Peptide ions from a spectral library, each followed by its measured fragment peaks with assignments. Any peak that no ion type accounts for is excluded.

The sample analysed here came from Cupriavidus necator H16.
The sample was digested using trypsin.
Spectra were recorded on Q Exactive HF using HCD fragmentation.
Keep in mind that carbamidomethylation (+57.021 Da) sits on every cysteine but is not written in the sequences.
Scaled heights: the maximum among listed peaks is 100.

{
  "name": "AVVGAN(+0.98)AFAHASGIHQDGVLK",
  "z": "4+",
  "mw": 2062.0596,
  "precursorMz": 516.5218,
  "mz": [143.118,147.113,157.097,159.076,171.113,187.072,209.103,228.134,260.197,270.181,315.129,356.172,398.719,416.287,493.929,531.314,555.950,562.806,579.629,598.636,631.336,659.373,666.854,740.390,775.906,796.433,833.420,868.940,897.450,966.536,1053.569,1124.606,1261.666],
  "intensity": [100,14,27,10,53,4,12,8,11,6,4,4,10,12,7,5,26,6,12,11,32,9,20,25,16,12,37,9,27,6,17,18,7],
  "ion": ["a2","y1","internal-VG","internal-AS","b2","internal-AN(+0.98)","internal-AH","internal-VGA","y2","b3","internal-GAN(+0.98)A","internal-FAH","y7++","y4","y14+++","y5","y16+++","y11++","y17+++","y18+++","y12++","y6","y13++","y14++","y15++","y7","y16++","y17++","y18++","y9","y10","y11","y12"]
}
Confidence: 98%